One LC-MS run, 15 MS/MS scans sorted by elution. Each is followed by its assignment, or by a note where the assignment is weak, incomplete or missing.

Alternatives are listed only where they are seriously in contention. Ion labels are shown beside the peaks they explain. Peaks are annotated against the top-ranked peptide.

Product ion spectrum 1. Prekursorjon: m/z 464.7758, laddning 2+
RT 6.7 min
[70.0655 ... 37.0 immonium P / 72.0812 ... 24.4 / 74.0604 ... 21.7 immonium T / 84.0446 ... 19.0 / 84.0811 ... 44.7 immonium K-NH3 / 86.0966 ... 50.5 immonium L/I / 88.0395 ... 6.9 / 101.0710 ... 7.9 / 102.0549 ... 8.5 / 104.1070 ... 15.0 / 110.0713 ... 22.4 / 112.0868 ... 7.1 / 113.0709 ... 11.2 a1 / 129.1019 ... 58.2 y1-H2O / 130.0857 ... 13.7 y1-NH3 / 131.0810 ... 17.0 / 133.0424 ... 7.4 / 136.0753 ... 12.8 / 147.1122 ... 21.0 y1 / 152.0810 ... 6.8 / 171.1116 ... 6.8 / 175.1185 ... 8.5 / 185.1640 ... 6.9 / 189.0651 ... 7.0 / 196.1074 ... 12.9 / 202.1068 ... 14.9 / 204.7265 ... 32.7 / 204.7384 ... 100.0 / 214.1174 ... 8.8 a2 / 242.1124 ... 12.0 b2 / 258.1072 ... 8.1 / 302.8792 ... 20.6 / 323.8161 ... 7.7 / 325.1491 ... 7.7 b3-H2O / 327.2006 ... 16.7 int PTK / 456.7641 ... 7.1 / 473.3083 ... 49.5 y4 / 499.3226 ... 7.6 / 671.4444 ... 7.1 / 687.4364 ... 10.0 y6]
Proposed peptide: (+26)-NTTIPTKK, probability 0.35

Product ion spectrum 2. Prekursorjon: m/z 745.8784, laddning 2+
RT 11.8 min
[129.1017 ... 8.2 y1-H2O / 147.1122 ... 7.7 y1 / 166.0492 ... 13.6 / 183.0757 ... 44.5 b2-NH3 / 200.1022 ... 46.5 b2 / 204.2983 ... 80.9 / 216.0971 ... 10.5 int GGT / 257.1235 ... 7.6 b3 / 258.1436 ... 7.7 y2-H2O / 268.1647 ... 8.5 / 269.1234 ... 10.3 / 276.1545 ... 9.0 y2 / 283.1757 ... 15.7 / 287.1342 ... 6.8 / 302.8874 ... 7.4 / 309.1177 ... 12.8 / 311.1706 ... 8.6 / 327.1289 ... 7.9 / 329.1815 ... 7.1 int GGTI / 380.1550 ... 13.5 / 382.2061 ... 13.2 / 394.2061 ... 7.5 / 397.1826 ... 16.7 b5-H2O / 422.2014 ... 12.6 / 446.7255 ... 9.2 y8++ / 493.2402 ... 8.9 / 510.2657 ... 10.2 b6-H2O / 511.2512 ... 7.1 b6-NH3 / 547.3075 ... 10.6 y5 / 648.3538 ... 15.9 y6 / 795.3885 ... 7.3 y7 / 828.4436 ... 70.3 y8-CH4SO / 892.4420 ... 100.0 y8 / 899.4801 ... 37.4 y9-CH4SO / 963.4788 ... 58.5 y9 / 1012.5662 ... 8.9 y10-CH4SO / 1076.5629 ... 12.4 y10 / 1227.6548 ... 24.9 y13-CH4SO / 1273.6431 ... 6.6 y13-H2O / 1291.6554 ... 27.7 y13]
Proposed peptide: AQGGTIAPM(ox)TGTIEK, probability 0.99
Error: -1.6 ppm; Intensity explained: 71%; Order not shown by the fragments: A1-Q2, G4-T5, G11-I13

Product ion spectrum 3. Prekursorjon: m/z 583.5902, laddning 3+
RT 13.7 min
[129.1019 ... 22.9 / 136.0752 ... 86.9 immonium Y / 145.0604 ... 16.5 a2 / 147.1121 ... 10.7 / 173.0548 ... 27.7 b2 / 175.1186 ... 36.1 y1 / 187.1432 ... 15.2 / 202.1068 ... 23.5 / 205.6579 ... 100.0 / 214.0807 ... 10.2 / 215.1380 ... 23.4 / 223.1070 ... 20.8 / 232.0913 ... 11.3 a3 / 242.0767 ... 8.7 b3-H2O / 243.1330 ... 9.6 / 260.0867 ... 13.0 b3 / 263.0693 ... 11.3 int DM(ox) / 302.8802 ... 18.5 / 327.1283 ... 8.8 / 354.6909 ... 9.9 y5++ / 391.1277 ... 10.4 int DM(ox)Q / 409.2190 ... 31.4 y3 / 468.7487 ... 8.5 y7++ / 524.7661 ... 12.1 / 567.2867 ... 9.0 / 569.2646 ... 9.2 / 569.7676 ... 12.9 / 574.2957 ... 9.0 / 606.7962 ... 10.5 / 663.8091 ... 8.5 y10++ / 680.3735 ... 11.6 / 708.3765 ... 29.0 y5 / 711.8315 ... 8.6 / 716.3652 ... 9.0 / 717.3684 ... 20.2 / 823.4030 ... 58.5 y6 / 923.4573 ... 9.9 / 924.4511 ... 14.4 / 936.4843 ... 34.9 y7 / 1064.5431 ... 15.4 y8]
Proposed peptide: DGSYDM(ox)QIDNK(cam)SFR, probability 0.75

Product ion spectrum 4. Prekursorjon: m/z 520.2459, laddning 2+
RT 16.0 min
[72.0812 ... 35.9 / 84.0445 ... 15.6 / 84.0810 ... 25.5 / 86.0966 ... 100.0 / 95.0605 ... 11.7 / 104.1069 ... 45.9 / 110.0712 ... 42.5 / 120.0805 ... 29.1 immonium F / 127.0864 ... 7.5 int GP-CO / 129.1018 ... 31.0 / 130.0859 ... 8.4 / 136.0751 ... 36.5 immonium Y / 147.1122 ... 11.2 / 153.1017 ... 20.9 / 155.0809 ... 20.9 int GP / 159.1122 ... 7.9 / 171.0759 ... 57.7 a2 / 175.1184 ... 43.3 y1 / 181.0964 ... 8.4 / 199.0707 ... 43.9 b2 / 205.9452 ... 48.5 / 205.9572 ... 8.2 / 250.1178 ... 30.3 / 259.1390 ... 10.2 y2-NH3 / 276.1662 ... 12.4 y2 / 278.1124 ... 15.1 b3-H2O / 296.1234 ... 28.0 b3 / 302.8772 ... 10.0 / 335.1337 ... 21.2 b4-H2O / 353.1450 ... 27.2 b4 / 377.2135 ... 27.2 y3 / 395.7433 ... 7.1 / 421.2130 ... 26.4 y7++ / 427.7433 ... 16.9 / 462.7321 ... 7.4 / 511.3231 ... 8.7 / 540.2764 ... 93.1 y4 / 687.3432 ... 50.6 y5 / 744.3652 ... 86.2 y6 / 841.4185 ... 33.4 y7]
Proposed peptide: (+26)-DGPGFYTTR, probability 0.80

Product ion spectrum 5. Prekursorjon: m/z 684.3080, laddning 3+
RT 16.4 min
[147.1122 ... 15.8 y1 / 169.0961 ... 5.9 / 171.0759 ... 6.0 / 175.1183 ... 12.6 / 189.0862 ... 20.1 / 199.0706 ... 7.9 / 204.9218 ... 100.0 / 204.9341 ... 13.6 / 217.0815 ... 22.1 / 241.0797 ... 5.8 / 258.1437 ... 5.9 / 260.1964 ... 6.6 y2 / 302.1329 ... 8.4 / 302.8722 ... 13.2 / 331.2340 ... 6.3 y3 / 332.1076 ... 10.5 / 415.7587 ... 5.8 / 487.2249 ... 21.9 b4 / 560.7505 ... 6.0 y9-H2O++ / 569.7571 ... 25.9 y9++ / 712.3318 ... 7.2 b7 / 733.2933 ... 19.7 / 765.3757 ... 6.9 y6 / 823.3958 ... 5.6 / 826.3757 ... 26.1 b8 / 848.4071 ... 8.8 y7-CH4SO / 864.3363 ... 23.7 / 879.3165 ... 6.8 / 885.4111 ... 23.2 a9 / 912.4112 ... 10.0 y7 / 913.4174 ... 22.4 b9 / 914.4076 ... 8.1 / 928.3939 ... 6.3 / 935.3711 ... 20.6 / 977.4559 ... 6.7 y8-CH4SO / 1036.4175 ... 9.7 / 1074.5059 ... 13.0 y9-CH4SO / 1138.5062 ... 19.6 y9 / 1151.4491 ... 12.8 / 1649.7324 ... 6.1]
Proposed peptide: DNTRPGANSPEM(ox)W(diox)SEAIK, probability 0.85
Error: -2.0 ppm; Intensity explained: 39%; Order not shown by the fragments: D1-R4, P5-A7, P10-E11, W13-E15

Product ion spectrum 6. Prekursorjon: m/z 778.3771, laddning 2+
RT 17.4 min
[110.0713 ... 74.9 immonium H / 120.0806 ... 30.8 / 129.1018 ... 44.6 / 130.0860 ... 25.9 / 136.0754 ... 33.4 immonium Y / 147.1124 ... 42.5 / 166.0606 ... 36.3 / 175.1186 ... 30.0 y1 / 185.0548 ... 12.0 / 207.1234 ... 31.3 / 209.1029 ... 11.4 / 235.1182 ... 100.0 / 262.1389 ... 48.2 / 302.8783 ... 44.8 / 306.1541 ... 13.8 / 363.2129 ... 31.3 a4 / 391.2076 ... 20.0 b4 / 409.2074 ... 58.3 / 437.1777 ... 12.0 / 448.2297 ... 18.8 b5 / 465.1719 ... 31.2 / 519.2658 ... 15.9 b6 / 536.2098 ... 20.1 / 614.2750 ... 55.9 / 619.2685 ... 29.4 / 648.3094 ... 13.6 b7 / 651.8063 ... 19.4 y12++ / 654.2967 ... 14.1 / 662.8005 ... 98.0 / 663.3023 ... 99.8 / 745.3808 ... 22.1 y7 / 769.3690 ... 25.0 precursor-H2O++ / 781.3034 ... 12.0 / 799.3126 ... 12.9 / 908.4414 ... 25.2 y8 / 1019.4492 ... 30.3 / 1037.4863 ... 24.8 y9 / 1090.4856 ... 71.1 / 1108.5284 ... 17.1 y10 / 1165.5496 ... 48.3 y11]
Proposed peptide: (+26)-IGGHGAEYGAEALER, probability 0.65

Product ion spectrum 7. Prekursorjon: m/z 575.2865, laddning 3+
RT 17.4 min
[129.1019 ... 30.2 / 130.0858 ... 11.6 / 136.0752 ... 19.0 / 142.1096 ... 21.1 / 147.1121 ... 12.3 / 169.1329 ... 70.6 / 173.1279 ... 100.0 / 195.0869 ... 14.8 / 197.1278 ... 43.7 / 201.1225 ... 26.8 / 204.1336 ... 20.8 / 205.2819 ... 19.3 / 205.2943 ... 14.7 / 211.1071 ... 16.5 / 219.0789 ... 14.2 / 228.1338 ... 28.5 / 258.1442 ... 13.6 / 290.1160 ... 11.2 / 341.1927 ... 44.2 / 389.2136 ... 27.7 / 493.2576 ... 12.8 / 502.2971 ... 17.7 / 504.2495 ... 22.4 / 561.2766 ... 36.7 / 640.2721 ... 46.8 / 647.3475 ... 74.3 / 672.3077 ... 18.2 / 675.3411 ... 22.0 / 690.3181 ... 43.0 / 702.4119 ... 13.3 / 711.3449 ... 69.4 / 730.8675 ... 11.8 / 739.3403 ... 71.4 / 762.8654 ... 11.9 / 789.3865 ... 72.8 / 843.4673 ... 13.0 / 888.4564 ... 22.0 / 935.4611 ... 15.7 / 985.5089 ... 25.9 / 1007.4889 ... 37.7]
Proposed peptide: unknown

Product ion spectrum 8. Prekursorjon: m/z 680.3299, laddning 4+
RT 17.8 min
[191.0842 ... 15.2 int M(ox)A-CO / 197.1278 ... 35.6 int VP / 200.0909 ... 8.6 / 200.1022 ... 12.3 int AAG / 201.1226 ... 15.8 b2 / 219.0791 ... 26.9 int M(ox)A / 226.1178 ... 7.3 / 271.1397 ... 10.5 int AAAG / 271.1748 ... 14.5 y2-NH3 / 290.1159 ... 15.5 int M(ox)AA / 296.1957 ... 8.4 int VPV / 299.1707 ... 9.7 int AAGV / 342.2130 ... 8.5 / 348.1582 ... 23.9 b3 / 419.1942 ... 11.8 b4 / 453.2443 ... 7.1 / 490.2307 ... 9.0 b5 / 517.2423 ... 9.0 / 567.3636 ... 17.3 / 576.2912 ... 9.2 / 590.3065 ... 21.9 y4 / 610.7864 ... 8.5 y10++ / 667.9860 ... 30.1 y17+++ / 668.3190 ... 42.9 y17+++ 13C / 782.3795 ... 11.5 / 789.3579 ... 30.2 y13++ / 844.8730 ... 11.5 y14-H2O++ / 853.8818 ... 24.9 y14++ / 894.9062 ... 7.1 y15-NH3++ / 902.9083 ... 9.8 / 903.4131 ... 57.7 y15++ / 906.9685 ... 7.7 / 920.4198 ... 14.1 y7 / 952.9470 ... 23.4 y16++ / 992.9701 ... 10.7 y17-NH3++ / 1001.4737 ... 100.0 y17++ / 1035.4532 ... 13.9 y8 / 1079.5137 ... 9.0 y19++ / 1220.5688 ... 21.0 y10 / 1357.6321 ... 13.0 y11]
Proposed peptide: SIM(ox)AAAGVPVVEGYHGKDQSDQC(pam)LR, probability 0.65

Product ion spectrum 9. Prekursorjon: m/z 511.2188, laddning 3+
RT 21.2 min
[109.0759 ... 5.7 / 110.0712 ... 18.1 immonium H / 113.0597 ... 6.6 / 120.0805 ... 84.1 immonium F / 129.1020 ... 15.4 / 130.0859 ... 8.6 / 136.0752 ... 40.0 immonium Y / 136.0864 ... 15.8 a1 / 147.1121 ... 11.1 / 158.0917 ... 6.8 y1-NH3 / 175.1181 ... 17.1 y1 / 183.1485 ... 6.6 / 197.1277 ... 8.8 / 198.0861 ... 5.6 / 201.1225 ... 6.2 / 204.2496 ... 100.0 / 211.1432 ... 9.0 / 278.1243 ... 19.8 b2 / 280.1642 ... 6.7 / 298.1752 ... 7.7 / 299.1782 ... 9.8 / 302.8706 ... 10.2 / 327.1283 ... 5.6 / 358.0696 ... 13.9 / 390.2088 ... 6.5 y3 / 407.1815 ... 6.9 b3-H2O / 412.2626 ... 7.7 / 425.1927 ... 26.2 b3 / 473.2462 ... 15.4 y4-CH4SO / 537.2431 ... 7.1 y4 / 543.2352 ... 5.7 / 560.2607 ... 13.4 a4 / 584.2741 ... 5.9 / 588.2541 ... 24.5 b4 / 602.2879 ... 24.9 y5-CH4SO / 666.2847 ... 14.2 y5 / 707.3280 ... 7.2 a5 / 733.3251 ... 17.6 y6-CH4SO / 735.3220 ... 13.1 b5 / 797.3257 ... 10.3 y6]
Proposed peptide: (+26)-HNFYFMEM(ox)NTR, probability 0.85
Error: -2.5 ppm; Intensity explained: 60%; Order not shown by the fragments: H1-N2, N9-T10

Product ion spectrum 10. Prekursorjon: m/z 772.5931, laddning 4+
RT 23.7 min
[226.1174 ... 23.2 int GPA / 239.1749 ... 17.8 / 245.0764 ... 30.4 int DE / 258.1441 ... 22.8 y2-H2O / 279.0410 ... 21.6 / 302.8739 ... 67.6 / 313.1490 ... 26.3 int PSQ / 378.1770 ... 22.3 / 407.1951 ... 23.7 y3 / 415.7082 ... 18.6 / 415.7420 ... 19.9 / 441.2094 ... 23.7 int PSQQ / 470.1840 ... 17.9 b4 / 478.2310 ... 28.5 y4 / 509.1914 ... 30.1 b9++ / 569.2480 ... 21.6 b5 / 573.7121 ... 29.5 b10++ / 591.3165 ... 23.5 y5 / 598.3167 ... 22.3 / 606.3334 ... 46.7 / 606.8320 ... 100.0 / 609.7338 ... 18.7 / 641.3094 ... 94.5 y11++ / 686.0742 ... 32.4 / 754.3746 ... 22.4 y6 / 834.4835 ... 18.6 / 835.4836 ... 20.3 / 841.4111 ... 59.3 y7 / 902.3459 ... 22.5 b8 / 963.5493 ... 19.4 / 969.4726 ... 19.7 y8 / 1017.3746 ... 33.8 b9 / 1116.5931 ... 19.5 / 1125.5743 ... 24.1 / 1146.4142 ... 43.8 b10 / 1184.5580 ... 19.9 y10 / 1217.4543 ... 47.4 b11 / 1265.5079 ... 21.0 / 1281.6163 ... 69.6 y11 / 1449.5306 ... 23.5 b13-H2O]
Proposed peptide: NSMHVDM(ox)ADEAYSIGPAPSQQSYLAMEK selected as M+1, probability 0.98
Intensity explained: 60%; Order not shown by the fragments: N1-H4, D6-A8, Y12-A17, S19-Q20, M26-K28

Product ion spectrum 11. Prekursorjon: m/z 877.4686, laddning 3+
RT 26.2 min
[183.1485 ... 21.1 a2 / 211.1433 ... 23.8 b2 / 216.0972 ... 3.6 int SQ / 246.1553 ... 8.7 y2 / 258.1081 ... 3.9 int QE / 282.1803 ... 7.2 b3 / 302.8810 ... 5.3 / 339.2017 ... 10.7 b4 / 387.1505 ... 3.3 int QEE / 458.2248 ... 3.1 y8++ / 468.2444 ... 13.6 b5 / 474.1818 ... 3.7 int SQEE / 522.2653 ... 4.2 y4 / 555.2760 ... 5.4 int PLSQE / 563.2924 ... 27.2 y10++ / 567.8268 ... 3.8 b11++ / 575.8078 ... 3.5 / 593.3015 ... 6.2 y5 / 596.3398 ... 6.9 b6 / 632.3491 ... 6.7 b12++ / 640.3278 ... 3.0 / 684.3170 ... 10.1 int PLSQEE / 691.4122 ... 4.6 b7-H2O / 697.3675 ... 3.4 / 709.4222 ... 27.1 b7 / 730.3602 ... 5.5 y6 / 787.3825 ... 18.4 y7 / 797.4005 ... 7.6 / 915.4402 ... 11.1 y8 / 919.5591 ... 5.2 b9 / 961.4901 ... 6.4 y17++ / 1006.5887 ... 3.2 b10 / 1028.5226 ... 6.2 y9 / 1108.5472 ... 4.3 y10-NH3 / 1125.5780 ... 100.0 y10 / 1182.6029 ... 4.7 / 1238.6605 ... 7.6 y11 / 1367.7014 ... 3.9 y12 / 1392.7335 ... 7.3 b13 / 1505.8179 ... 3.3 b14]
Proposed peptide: (+26)-IAAGEKIPLSQEEIPLQGHAFEAR, probability 0.90
Error: -0.9 ppm; Intensity explained: 93%; Order not shown by the fragments: I1-A2, P8-L9, F21-E22, A23-R24

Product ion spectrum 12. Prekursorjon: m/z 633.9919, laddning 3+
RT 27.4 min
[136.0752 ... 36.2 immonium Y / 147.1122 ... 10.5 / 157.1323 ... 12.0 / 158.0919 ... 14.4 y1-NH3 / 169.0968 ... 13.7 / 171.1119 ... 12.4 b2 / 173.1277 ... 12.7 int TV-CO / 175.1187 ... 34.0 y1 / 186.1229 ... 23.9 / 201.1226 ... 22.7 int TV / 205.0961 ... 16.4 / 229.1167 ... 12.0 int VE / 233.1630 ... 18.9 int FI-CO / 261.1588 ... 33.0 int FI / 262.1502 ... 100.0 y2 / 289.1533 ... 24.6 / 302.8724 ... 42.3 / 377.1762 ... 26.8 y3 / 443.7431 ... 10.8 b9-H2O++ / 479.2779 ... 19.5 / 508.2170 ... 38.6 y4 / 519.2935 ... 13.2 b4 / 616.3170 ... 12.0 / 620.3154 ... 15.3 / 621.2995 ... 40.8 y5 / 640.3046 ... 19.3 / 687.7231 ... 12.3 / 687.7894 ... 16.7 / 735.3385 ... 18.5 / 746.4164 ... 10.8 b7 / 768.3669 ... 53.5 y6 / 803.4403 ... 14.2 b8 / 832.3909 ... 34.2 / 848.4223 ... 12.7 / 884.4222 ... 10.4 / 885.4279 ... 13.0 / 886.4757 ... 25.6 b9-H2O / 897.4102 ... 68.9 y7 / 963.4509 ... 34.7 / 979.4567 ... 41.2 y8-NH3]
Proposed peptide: AVK(cam)YVGAGTVEFIMDSR, probability 0.70

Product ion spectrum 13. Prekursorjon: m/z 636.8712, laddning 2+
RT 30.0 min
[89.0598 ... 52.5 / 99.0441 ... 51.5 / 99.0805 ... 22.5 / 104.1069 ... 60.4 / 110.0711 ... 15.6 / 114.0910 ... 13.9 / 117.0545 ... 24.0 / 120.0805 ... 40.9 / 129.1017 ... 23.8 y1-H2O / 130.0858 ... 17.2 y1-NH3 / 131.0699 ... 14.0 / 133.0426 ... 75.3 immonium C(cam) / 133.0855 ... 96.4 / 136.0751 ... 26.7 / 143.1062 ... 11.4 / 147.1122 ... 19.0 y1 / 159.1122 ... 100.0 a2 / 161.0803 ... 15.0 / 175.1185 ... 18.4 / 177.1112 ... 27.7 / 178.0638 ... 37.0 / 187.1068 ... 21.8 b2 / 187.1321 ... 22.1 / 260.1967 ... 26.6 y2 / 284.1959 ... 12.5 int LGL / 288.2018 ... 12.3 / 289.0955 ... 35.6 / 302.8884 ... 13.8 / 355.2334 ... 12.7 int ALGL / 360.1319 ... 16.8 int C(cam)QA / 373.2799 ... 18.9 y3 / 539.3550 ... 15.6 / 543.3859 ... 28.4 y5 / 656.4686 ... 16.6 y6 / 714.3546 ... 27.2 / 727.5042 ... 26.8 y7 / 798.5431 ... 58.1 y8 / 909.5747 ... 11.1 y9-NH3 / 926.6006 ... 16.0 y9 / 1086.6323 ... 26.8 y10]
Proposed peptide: SVC(cam)QAALGLILK, probability 0.99
Error: +0.6 ppm; Intensity explained: 45%; Order not shown by the fragments: S1-V2, G8-L9

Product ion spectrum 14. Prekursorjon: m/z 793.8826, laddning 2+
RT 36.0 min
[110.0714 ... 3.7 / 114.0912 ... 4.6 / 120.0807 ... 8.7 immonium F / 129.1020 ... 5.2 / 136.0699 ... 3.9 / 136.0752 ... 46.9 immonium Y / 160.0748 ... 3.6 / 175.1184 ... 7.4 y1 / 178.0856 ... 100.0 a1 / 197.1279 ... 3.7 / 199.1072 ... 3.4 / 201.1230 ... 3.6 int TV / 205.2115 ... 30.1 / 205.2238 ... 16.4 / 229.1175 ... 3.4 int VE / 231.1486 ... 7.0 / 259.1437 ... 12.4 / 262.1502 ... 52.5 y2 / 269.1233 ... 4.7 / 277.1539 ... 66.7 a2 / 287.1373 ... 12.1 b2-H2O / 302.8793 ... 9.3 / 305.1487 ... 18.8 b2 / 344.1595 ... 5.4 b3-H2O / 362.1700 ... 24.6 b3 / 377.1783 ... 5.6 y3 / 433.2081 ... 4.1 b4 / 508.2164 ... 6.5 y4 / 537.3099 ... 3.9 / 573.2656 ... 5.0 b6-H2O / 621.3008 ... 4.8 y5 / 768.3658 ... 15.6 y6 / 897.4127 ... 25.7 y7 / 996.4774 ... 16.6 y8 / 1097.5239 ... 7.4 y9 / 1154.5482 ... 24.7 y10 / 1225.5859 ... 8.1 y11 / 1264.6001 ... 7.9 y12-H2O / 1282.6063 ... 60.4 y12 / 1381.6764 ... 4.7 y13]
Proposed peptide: (ac)-YVGAGTVEFIMDSR, probability 0.70

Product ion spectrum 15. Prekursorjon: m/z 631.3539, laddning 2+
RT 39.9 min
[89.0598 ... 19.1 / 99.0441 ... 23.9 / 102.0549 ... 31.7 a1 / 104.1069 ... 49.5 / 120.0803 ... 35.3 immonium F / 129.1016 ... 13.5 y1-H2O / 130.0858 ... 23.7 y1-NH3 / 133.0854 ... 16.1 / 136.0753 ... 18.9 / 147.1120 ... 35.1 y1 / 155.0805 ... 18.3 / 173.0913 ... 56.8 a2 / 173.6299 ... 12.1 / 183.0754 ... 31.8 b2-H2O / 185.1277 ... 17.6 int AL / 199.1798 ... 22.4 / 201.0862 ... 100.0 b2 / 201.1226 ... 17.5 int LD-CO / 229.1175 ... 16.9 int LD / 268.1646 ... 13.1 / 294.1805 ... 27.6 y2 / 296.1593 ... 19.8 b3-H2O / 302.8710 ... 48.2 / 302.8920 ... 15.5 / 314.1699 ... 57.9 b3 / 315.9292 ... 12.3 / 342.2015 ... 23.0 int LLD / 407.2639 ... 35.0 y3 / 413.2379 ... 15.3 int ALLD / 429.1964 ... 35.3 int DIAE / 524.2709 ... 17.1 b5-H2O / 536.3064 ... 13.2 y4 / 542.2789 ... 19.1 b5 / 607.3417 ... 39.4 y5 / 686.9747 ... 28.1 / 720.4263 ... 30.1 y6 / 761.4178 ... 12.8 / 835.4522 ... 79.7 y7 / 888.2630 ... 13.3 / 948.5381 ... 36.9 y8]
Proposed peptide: Q(deam)ALLDIAELFK, probability 0.99
Error: -2.6 ppm; Intensity explained: 72%; Order not shown by the fragments: Q1-A2

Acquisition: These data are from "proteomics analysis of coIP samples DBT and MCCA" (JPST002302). Species: Mus musculus. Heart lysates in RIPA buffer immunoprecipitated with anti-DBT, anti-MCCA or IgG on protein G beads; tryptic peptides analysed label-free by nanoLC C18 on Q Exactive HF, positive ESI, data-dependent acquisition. Conditions of this sample: treatment: anti-MCCA antibody pull-down. The proteins had been digested by trypsin. Fragmentation type: HCD.